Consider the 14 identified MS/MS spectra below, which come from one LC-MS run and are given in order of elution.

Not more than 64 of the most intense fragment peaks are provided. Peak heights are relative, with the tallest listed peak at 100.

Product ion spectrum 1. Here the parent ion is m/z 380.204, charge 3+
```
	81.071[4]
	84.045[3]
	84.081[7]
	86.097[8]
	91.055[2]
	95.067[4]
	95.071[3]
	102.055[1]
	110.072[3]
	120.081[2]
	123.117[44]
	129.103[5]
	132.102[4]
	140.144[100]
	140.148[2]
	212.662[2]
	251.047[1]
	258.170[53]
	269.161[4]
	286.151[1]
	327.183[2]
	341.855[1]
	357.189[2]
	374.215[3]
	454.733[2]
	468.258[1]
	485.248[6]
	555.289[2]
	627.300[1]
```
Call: REAQVSAQHL
Est. probability: 0.90
Chemical formula: C47H79N17O16; Backbone bonds with an ion: 7 of 9; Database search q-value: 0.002; Protein's organism: Homo sapiens; Precursor neutral mass: 1137.590 Da; Residues whose order the peaks leave open: R1-E2, A7-Q8
Fragment ions: y1 = 132.10, y2 = 269.16, y4 = 468.26, y5 = 555.29, b2 = 286.15, b3 = 357.19, b4 = 485.25, imm. E-H2O = 84.05, imm. L/I = 86.10, imm. E = 102.06, imm. H = 110.07

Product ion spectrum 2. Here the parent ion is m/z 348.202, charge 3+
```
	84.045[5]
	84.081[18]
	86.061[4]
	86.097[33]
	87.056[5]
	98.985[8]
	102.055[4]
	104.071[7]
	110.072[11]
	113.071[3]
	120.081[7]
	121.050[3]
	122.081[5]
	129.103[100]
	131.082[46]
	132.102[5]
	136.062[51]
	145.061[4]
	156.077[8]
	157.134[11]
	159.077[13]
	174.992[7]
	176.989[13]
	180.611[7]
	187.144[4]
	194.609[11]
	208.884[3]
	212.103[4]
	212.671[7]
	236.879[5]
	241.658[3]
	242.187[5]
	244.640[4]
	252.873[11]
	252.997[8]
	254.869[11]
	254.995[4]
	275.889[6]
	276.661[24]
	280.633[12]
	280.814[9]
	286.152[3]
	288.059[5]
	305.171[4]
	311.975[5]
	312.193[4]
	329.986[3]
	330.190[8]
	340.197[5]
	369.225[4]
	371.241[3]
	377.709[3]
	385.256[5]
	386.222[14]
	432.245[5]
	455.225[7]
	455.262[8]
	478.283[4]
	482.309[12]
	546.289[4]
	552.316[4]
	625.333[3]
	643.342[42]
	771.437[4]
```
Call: SAIKPNKDGL
Est. probability: 0.99
Chemical formula: C45H79N13O15; Backbone bonds with an ion: 7 of 9; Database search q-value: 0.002; Protein's organism: Homo sapiens; Precursor neutral mass: 1041.584 Da; Residues whose order the peaks leave open: K7-G9
Fragment ions: y1 = 132.10, y4 = 432.25, y5 = 546.29, y6 = 643.34, y7 = 771.44, y7^2+ = 386.22, y9^2+ = 478.28, b2 = 159.08, y6-H2O = 625.33, y7-NH3^2+ = 377.71, a2 = 131.08, internal KPN = 340.20, internal PNKD = 455.23, imm. K-NH3 = 84.08, imm. L/I = 86.10, imm. N = 87.06

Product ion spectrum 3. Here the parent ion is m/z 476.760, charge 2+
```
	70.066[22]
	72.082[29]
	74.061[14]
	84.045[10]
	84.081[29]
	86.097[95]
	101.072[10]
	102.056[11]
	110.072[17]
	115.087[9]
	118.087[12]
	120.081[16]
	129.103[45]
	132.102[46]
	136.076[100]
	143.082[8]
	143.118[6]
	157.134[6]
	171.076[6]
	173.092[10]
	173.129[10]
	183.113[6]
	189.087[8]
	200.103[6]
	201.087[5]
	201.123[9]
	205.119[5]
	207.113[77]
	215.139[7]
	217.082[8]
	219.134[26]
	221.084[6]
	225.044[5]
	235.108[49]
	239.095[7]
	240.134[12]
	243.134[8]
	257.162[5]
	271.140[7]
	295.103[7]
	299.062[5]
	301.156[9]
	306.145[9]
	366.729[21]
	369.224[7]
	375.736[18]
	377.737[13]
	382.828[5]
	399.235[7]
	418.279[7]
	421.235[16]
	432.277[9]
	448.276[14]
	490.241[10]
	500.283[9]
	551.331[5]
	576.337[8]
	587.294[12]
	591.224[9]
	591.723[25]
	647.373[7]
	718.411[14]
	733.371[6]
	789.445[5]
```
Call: YAAAQKTSL
Est. probability: 0.99
Chemical formula: C42H69N11O14; Backbone bonds with an ion: 7 of 8; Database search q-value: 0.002; Protein's organism: Homo sapiens; Precursor neutral mass: 951.505 Da; Residues whose order the peaks leave open: K6-T7
Fragment ions: y1 = 132.10, y2 = 219.13, y4 = 448.28, y5 = 576.34, y6 = 647.37, y7 = 718.41, y8 = 789.45, b2 = 235.11, b3 = 306.15, y2-H2O = 201.12, a2 = 207.11, internal AA-CO = 115.09, internal AA = 143.08, internal TS-H2O = 171.08, internal TS = 189.09, internal AQ = 200.10, internal QK = 257.16, internal AAQ = 271.14, internal AAQK = 399.24, imm. T = 74.06, imm. Q-NH3 = 84.05, imm. K-NH3 = 84.08, imm. L/I = 86.10, imm. Q = 101.07, imm. Y = 136.08

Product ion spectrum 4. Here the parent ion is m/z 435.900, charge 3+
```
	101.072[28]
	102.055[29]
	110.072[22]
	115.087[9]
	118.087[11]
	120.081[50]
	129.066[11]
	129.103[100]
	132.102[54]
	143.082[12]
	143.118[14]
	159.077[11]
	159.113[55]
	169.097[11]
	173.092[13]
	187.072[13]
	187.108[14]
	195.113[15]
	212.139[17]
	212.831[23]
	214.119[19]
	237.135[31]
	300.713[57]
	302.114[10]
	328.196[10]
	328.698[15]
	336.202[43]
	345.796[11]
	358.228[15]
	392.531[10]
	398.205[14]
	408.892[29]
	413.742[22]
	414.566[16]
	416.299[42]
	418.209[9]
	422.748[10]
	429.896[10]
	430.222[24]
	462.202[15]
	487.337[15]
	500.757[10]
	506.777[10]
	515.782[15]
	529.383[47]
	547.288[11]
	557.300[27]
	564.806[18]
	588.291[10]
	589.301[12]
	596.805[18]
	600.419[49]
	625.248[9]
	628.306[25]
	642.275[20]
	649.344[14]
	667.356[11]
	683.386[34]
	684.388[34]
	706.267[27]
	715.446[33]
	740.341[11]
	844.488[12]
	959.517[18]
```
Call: KM(ox)ADEDALRKI
Est. probability: 0.99
Chemical formula: C54H96N16O19S; Backbone bonds with an ion: 9 of 10; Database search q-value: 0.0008; Protein's organism: Homo sapiens; Precursor neutral mass: 1304.678 Da; Residues whose order the peaks leave open: R9-K10
Fragment ions: y1 = 132.10, y3 = 416.30, y4 = 529.38, y5 = 600.42, y5^2+ = 300.71, y6 = 715.45, y6^2+ = 358.23, y7 = 844.49, y7^2+ = 422.75, y8 = 959.52, y9^2+ = 515.78, y10^2+ = 589.30, b4 = 462.20, b6 = 706.27, y7-H2O^2+ = 413.74, y9-H2O^2+ = 506.78, y10-CH4SO^2+ = 557.30, b2-CH4SO = 212.14, b4-CH4SO = 398.21, b6-CH4SO = 642.28, parent-CH4SO^3+ = 414.57, parent-H2O^3+ = 429.90, parent-NH3^3+ = 430.22, imm. E = 102.06

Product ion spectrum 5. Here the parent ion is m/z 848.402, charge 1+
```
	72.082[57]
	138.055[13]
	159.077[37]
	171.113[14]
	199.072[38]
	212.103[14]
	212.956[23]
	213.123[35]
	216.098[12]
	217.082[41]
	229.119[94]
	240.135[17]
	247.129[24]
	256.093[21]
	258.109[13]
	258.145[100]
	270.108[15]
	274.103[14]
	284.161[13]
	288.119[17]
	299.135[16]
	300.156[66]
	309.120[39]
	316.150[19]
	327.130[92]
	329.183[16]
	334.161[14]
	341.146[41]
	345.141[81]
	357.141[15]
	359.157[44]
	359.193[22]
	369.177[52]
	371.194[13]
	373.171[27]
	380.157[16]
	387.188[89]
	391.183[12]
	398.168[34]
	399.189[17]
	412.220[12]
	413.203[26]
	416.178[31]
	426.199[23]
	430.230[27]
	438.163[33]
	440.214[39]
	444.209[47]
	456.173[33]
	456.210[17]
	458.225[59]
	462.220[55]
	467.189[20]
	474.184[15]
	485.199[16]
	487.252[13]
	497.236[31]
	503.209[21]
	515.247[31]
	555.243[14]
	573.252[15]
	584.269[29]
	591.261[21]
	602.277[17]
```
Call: SAVEAGSEV
Est. probability: 0.99
Chemical formula: C34H57N9O16; Backbone bonds with an ion: 6 of 8; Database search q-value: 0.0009; Protein's organism: Homo sapiens; Precursor neutral mass: 847.395 Da; Residues whose order the peaks leave open: S1-A2, E8-V9
Fragment ions: y2 = 247.13, y3 = 334.16, y4 = 391.18, y5 = 462.22, y6 = 591.26, b2 = 159.08, b3 = 258.15, b4 = 387.19, b5 = 458.23, b6 = 515.25, b7 = 602.28, y2-H2O = 229.12, y3-H2O = 316.15, y4-H2O = 373.17, y5-H2O = 444.21, y6-H2O = 573.25, b4-H2O = 369.18, b5-H2O = 440.21, b6-H2O = 497.24, b7-H2O = 584.27, a4 = 359.19, a5 = 430.23, a6 = 487.25, internal AGS = 216.10, internal GSE-H2O = 256.09, internal EAG = 258.11, internal GSE = 274.10, internal AVE = 300.16, internal EAGS = 345.14, internal AVEA = 371.19, imm. V = 72.08

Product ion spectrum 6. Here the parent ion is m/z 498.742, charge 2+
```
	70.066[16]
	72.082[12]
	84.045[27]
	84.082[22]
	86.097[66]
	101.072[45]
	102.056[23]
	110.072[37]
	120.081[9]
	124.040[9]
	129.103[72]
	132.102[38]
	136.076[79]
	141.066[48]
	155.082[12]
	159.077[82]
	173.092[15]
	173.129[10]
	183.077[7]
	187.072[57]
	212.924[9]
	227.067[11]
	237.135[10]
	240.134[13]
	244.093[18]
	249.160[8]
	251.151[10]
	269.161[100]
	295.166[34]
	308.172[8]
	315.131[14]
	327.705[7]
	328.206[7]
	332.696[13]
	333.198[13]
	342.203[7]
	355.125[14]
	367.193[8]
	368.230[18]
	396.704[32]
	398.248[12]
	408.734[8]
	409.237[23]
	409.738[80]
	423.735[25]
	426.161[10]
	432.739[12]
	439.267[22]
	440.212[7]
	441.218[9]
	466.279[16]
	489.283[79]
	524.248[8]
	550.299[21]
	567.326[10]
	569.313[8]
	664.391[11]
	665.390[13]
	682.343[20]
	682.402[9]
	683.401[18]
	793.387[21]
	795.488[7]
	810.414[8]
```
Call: GEQDQAVHL
Est. probability: 0.99
Chemical formula: C41H65N13O16; Backbone bonds with an ion: 7 of 8; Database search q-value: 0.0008; Precursor neutral mass: 995.469 Da; Residues whose order the peaks leave open: G1-E2
Fragment ions: y1 = 132.10, y2 = 269.16, y3 = 368.23, y4 = 439.27, y5 = 567.33, y7 = 810.41, b2 = 187.07, b3 = 315.13, y2-H2O = 251.15, y5-NH3 = 550.30, y7-NH3 = 793.39, y7-H2O^2+ = 396.70, a2 = 159.08, internal AVH = 308.17, imm. V = 72.08, imm. E-H2O = 84.05, imm. L/I = 86.10, imm. Q = 101.07, imm. E = 102.06, imm. H = 110.07

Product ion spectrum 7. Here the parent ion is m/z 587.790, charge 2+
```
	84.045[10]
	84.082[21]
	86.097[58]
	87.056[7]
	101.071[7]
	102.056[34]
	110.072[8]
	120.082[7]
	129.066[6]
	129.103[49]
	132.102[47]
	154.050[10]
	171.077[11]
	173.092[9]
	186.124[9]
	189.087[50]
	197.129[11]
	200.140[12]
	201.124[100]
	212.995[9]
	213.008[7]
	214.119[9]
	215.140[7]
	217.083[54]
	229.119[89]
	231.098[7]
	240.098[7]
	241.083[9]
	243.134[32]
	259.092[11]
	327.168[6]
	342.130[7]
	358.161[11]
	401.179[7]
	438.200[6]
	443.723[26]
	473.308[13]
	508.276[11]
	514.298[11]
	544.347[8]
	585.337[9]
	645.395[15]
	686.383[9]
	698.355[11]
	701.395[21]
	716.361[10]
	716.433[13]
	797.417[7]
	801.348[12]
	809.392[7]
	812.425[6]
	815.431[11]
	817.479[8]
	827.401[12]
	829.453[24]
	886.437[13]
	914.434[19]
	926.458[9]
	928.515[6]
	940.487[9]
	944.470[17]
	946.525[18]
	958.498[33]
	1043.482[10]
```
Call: SEEQGRNLEL
Est. probability: 0.99
Chemical formula: C47H79N15O20; Backbone bonds with an ion: 6 of 9; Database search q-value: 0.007; Protein's organism: Homo sapiens; Precursor neutral mass: 1173.565 Da; Residues whose order the peaks leave open: S1-E2, G5-N7
Fragment ions: y1 = 132.10, y6 = 701.40, y7 = 829.45, y8 = 958.50, b2 = 217.08, b7 = 801.35, b7^2+ = 401.18, b8 = 914.43, b9 = 1043.48, y2-H2O = 243.13, y7-NH3 = 812.43, y8-H2O = 940.49, a2 = 189.09, a8 = 886.44, imm. E-H2O = 84.05, imm. L/I = 86.10, imm. N = 87.06, imm. Q = 101.07, imm. E = 102.06
Apparently also in the isolation window: VEETATAKNVL/2 at m/z 587.82, with b2 = 229.12, b3 = 358.16, y4 = 473.31, y5 = 544.35, y6 = 645.40, y7 = 716.43, y8 = 817.48, b9 = 944.47, y9 = 946.53

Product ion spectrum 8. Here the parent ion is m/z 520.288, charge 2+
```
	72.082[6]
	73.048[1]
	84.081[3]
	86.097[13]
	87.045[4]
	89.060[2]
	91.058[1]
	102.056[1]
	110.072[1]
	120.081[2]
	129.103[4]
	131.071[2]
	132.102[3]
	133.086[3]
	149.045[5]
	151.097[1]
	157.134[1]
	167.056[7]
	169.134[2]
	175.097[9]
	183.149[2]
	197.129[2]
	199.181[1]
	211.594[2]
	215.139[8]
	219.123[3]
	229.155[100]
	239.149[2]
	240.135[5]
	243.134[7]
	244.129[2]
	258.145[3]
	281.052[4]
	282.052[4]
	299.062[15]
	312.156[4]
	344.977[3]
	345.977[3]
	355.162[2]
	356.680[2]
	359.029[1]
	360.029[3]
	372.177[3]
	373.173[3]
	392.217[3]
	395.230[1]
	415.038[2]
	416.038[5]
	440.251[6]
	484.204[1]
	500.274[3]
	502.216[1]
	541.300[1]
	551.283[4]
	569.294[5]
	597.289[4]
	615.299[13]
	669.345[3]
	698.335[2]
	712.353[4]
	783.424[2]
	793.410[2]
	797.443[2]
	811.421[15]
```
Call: LEEKDPVPL
Est. probability: 0.99
Chemical formula: C47H78N10O16; Backbone bonds with an ion: 7 of 8; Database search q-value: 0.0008; Protein's organism: Homo sapiens; Precursor neutral mass: 1038.561 Da; Residues whose order the peaks leave open: L1-E2
Fragment ions: y1 = 132.10, y2 = 229.16, y7 = 797.44, b2 = 243.13, b3 = 372.18, b4 = 500.27, b5 = 615.30, b6 = 712.35, b6^2+ = 356.68, b7 = 811.42, b5-H2O = 597.29, b7-H2O = 793.41, a2 = 215.14, a7 = 783.42, internal PV-CO = 169.13, internal PV = 197.13, internal EK-H2O = 240.14, internal KD = 244.13, internal EK = 258.15, internal DPV = 312.16, internal EKD-H2O = 355.16, internal EKD = 373.17, internal KDPV = 440.25, internal EEKD = 502.22, imm. V = 72.08, imm. K-NH3 = 84.08, imm. L/I = 86.10, imm. E = 102.06

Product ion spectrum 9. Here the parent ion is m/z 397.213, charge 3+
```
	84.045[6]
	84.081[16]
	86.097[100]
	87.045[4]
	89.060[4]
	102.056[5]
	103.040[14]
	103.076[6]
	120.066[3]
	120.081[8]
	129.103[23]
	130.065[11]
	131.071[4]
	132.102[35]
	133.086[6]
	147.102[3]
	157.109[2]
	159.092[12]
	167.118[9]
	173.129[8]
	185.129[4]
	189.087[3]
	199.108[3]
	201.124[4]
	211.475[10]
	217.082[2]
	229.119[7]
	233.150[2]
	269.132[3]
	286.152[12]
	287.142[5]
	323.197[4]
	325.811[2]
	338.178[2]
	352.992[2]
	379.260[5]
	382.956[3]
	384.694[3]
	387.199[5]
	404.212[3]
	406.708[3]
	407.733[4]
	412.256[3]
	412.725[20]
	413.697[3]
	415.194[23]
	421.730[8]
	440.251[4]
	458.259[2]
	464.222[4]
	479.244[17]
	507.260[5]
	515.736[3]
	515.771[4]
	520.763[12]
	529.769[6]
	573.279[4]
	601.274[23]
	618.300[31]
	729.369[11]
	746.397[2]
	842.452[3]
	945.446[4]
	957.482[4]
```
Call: REEWKLDTL
Est. probability: 0.99
Chemical formula: C53H84N14O17; Backbone bonds with an ion: 7 of 8; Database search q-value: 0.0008; Precursor neutral mass: 1188.617 Da; Residues whose order the peaks leave open: R1-E2
Fragment ions: y1 = 132.10, y2 = 233.15, b2 = 286.15, b3 = 415.19, b4 = 601.27, b5 = 729.37, b6 = 842.45, b6^2+ = 421.73, b7 = 957.48, b7^2+ = 479.24, b8^2+ = 529.77, b6-H2O^2+ = 412.73, b8-H2O^2+ = 520.76, a3 = 387.20, a4 = 573.28, internal DT-CO = 189.09, internal LD-CO = 201.12, internal DT = 217.08, internal LD = 229.12, internal KLDT = 458.26, imm. E-H2O = 84.05, imm. K-NH3 = 84.08, imm. L/I = 86.10, imm. E = 102.06, imm. W = 159.09

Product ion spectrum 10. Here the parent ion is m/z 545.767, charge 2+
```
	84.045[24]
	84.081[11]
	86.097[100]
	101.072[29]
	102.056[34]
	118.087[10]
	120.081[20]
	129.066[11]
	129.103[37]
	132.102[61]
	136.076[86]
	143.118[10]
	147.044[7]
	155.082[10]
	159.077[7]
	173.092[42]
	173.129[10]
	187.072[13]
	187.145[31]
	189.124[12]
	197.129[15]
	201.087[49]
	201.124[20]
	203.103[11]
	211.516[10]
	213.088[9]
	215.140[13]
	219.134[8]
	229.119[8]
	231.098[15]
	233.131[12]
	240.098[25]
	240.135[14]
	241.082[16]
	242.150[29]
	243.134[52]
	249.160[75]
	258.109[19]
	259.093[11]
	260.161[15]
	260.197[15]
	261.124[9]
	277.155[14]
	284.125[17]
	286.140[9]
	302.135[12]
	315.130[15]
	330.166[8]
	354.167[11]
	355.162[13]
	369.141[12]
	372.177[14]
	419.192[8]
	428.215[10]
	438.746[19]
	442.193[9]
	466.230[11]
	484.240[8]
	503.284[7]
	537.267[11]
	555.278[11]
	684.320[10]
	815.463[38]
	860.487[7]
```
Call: AETASLEEQL
Est. probability: 0.90
Chemical formula: C45H75N11O20; Backbone bonds with an ion: 4 of 9; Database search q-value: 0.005; Protein's organism: Homo sapiens; Precursor neutral mass: 1089.519 Da; Residues whose order the peaks leave open: A1-E2, A4-E8
Fragment ions: y1 = 132.10, y2 = 260.16, b2 = 201.09, b3 = 302.14, y2-H2O = 242.15, y2-NH3 = 243.13, y3-NH3 = 372.18, b3-H2O = 284.13, b4-H2O = 355.16, b5-H2O = 442.19, b6-H2O = 555.28, b7-H2O = 684.32, a2 = 173.09, internal SLE = 330.17, imm. E-H2O = 84.05, imm. L/I = 86.10, imm. Q = 101.07, imm. E = 102.06

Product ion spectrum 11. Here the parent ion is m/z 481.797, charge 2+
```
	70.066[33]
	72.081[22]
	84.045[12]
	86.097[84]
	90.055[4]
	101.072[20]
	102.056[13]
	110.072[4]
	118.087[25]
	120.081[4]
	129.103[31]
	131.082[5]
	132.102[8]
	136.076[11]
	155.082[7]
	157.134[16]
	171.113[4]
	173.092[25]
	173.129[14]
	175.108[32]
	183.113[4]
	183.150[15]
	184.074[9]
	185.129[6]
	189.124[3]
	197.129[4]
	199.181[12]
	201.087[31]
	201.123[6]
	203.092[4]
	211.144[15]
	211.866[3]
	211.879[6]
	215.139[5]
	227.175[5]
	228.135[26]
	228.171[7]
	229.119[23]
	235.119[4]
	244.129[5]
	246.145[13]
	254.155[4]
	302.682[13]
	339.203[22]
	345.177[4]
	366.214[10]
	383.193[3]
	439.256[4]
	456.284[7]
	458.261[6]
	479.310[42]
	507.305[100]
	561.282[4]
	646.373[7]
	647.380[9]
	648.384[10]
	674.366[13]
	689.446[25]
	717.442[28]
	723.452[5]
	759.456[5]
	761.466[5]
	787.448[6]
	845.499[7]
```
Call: RGPPVPLQV
Est. probability: 0.85
Chemical formula: C44H75N13O11; Backbone bonds with an ion: 4 of 8; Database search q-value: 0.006; Protein's organism: Homo sapiens; Precursor neutral mass: 961.579 Da; Residues whose order the peaks leave open: R1-V5
Fragment ions: y1 = 118.09, y2 = 246.15, y4 = 456.28, b5 = 507.31, b5^2+ = 254.16, b6^2+ = 302.68, b7 = 717.44, b8 = 845.50, y2-H2O = 228.14, y2-NH3 = 229.12, y4-NH3 = 439.26, a5 = 479.31, a7 = 689.45, internal PLQ = 339.20, imm. P = 70.07, imm. V = 72.08, imm. Q-NH3 = 84.05, imm. L/I = 86.10, imm. Q = 101.07

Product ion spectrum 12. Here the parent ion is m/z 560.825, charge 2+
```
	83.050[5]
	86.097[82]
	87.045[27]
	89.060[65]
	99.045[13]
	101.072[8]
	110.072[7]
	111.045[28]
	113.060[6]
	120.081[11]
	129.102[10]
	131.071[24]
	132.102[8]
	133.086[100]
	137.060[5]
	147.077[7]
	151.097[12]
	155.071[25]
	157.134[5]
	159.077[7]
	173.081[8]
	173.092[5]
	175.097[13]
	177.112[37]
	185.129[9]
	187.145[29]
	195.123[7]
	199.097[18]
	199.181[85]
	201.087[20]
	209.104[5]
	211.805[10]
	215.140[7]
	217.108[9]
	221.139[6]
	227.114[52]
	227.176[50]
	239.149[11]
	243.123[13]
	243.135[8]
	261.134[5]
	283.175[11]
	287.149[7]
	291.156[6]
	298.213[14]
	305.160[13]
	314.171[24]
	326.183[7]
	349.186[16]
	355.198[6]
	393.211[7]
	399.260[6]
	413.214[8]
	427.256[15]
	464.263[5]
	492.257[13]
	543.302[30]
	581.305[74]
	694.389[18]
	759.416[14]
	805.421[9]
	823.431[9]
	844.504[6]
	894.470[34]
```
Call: LLAELPASVHA
Est. probability: 0.99
Chemical formula: C51H85N13O15; Backbone bonds with an ion: 7 of 10; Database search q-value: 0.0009; Protein's organism: Homo sapiens; Precursor neutral mass: 1119.635 Da; Residues whose order the peaks leave open: P6-A7, H10-A11
Fragment ions: y2 = 227.11, y3 = 326.18, y4 = 413.21, y6 = 581.31, y6^2+ = 291.16, y7 = 694.39, y8 = 823.43, y9 = 894.47, b2 = 227.18, b3 = 298.21, b4 = 427.26, y2-H2O = 209.10, y8-H2O = 805.42, a2 = 199.18, a4 = 399.26, internal LAE = 314.17, internal PASV = 355.20, internal PASVH = 492.26, imm. L/I = 86.10, imm. H = 110.07

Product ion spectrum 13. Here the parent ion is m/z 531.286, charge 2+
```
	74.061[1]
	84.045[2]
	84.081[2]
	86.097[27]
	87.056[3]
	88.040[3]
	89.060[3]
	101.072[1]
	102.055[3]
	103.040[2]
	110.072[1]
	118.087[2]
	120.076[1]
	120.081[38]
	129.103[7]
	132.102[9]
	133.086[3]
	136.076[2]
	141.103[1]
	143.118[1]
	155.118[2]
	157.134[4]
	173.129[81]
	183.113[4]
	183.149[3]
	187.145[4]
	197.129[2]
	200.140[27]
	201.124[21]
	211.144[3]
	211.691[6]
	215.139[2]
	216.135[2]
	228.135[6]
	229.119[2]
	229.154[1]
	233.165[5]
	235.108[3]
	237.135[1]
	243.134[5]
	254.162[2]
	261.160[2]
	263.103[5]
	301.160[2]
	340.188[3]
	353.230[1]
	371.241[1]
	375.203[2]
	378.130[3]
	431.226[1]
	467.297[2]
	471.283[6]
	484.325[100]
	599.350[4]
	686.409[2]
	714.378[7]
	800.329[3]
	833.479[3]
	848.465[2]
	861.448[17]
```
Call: SLFDDPRVL
Est. probability: 0.99
Chemical formula: C48H76N12O15; Backbone bonds with an ion: 5 of 8; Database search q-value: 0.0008; Protein's organism: Homo sapiens; Precursor neutral mass: 1060.557 Da; Residues whose order the peaks leave open: S1-L2, P6-V8
Fragment ions: y1 = 132.10, y4 = 484.33, y5 = 599.35, y6 = 714.38, y7 = 861.45, y7^2+ = 431.23, b2 = 201.12, y4-NH3 = 467.30, b2-H2O = 183.11, a2 = 173.13, internal LF-CO = 233.17, internal FD-CO = 235.11, internal PR = 254.16, internal LF = 261.16, internal FD = 263.10, internal PRV = 353.23, internal FDD = 378.13, imm. L/I = 86.10, imm. D = 88.04, imm. F = 120.08

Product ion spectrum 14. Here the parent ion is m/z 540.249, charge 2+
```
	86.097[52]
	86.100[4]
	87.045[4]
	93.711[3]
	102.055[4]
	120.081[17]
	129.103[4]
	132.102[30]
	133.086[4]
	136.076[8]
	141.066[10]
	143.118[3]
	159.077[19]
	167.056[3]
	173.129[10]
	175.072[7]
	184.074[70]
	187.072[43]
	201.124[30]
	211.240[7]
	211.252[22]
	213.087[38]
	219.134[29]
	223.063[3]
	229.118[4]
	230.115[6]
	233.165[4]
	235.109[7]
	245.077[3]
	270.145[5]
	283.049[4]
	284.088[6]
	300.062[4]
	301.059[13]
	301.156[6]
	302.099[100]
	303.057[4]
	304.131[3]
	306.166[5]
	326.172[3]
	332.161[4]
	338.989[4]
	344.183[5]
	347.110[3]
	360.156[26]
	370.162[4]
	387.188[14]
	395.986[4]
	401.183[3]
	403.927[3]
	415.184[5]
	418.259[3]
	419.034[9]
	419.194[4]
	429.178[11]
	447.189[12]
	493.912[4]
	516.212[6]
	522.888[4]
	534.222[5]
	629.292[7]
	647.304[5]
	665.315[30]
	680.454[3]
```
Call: GEDIPDFSSL
Est. probability: 0.99
Chemical formula: C47H70N10O19; Backbone bonds with an ion: 6 of 9; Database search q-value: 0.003; Protein's organism: Homo sapiens; Precursor neutral mass: 1078.483 Da; Residues whose order the peaks leave open: G1-E2, P5-F7
Fragment ions: y1 = 132.10, y2 = 219.13, y3 = 306.17, y6 = 665.32, b2 = 187.07, b3 = 302.10, b4 = 415.18, y2-H2O = 201.12, y6-H2O = 647.30, b3-H2O = 284.09, a2 = 159.08, a4 = 387.19, internal SS = 175.07, internal PD = 213.09, internal DI = 229.12, internal FS = 235.11, internal ED = 245.08, internal DIP = 326.17, internal PDF = 360.16, internal PDFS = 447.19, internal PDFSS = 534.22, imm. L/I = 86.10, imm. E = 102.06, imm. F = 120.08

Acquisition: Sample: Homo sapiens. The peptides were analyzed without enzymatic digestion. Tandem mass spectra were obtained on Q Exactive HF by means of HCD fragmentation.